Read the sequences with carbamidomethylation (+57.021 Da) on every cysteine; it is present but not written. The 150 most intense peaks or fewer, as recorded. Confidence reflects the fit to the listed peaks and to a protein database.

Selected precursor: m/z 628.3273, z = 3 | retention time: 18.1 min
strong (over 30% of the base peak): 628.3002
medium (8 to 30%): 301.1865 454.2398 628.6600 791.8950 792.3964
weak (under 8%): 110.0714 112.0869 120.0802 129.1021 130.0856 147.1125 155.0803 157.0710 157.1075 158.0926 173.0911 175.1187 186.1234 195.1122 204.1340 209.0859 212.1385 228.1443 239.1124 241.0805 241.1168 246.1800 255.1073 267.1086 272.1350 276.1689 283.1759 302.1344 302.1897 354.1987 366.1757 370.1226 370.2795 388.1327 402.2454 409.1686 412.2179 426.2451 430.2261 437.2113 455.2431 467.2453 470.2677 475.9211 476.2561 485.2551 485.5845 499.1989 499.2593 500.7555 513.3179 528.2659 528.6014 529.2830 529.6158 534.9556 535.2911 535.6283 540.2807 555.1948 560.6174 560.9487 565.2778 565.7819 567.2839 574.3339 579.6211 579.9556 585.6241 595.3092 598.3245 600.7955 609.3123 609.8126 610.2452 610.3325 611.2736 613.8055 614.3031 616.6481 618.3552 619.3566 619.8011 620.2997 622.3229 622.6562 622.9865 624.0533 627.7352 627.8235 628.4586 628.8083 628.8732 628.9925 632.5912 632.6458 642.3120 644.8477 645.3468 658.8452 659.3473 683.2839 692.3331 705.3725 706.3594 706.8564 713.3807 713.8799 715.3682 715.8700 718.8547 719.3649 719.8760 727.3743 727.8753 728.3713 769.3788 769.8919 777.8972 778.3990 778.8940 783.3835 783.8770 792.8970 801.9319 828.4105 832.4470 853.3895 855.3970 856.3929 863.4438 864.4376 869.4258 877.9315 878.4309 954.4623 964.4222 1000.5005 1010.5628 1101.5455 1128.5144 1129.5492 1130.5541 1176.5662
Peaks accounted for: 110.0714 [immonium H] | 112.0869 [immonium R-NH3] | 120.0802 [immonium F] | 129.1021 [y1-H2O] | 130.0856 [y1-NH3] | 147.1125 [y1] | 155.0803 [internal-PG] | 186.1234 [y2-H2O] | 204.1340 [y2] | 228.1443 [b2] | 239.1124 [internal-HE-CO] | 267.1086 [internal-HE] | 283.1759 [y3-H2O] | 301.1865 [y3] | 302.1897 [y3 isotope] | 354.1987 [b6 2+] | 366.1757 [internal-VHE] | 412.2179 [y4-H2O] | 426.2451 [a4] | 430.2261 [y4] | 437.2113 [b4-NH3] | 454.2398 [b4] | 455.2431 [b4 isotope] | 467.2453 [b8 2+] | 567.2839 [y5] | 600.7955 [b10-NH3 2+] | 609.3123 [b10 2+] | 609.8126 [b10 2+ isotope] | 622.3229 [parent-H2O 3+] | 622.6562 [parent-NH3 3+] | 622.9865 [parent-NH3 3+ isotope] | 658.8452 [b11 2+] | 659.3473 [b11 2+ isotope] | 706.3594 [y12-H2O 2+] | 706.8564 [y12-H2O 2+ isotope] | 715.3682 [y12 2+] | 715.8700 [y12 2+ isotope] | 718.8547 [b12-NH3 2+] | 727.3743 [b12 2+] | 727.8753 [b12 2+ isotope] | 728.3713 [b12 2+ 2nd isotope] | 783.3835 [b13-NH3 2+] | 791.8950 [b13 2+] | 792.3964 [b13 2+ isotope] | 792.8970 [b13 2+ 2nd isotope] | 828.4105 [y14 2+] | 1176.5662 [y10]
Ranking:
1. RAPEPRPEFHVHEPGK (99%)
Mods: none
Error: +0.1 ppm
Explained intensity: 37%
Protein match: Titin (TTN, Q8WZ42)
Species: Homo sapiens

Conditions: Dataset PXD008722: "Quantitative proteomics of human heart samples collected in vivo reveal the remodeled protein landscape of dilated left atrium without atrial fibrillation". Sample from Homo sapiens. Experimental condition: material: right atrium biopsy; clinical group: mitral valve regurgitation; fraction: 2. Peptides were generated by digestion with trypsin. Data were collected with HCD fragmentation on Q Exactive.